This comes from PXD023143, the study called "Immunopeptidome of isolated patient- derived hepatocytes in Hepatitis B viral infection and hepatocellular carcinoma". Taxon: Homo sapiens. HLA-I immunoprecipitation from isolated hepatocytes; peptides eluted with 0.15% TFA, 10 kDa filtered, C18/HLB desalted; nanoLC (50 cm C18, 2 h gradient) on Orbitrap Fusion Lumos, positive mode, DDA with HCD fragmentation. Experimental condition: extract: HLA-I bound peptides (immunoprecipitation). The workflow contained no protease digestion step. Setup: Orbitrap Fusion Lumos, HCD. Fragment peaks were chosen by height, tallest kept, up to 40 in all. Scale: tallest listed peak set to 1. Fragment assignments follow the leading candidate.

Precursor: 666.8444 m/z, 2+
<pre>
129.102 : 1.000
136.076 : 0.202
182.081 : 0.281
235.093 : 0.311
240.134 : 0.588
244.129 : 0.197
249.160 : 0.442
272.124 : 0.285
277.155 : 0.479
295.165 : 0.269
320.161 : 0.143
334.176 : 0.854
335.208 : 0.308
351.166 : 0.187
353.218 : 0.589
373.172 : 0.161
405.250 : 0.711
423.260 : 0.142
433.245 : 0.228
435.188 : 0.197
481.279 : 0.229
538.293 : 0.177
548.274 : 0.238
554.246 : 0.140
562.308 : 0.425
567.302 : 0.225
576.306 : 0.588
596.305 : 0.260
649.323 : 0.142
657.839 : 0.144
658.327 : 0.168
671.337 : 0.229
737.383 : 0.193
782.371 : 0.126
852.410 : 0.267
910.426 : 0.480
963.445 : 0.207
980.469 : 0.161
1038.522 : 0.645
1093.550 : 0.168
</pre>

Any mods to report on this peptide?
Yes, it carries cyclisation to pyroglutamate on the N-terminus.

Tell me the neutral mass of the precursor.
(m/z − 1.00728) × 2 = 1331.674 Da.

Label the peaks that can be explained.
182.081 y1+ +Y, 295.165 y2+ +L, 423.260 y3+ +K, 737.383 y6+ +AQD, 852.410 y7+ +D, 980.469 y8+ +Q, 1093.550 y9+ +I, 240.134 b2+ +[-17.0265]-QK, 353.218 b3+ +I, 481.279 b4+ +Q, 596.305 b5+ +D, 334.176 b6++ +A, 910.426 b8+ +QD, 1038.522 b9+ +K, 576.306 b10++ +L, 277.155 y2-H2O+, 405.250 y3-H2O+, 963.445 y8-NH3+, 335.208 b3-H2O+, 567.302 b10-H2O++, 657.839 precursor-H2O++, 658.327 precursor-NH3++, 244.129 int. DK, 136.076 Y immonium

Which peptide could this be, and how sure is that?
- [-17.0265]-QKIQDAQDKLY 99%

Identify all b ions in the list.
b2, b3, b4, b5, b6, b8, b9 and b10.

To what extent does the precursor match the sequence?
Computed m/z 666.8433, giving +1.6 ppm error.

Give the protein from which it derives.
Perilipin-2 (PLIN2, Q99541), residues 272 to 282.